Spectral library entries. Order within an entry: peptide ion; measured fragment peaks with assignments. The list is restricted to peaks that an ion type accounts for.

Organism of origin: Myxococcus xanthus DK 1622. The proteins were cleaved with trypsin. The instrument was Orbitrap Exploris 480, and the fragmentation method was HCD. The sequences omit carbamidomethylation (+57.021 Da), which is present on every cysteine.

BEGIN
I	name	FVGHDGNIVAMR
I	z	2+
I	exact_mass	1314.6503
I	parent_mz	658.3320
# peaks
mz=253.091 int=5 "internal HD";
mz=306.157 int=5 "y2";
mz=310.115 int=12 "internal GHD";
mz=377.196 int=11 "y3";
mz=413.231 int=16 "a4";
mz=441.226 int=9 "b4";
mz=476.266 int=13 "y4";
mz=498.239 int=4 "y9-NH3 2+";
mz=506.753 int=57 "y9 2+";
mz=526.252 int=6 "y10-H2O 2+";
mz=526.744 int=5 "y10-NH3 2+";
mz=535.264 int=100 "y10 2+";
mz=556.249 int=10 "b5";
mz=562.274 int=5 "b11-H2O 2+";
mz=575.791 int=3 "y11-H2O 2+";
mz=576.284 int=3 "y11-NH3 2+";
mz=584.798 int=30 "y11 2+";
mz=589.344 int=6 "y5";
mz=649.332 int=14 "prec-H2O 2+";
mz=649.823 int=14 "prec-NH3 2+";
mz=703.382 int=5 "y6";
mz=760.414 int=47 "y7";
mz=840.397 int=8 "b8";
mz=875.440 int=77 "y8";
mz=939.459 int=4 "b9";
mz=1010.493 int=5 "b10";
mz=1012.510 int=8 "y9";
mz=1069.520 int=61 "y10"
END
How sure: 0.99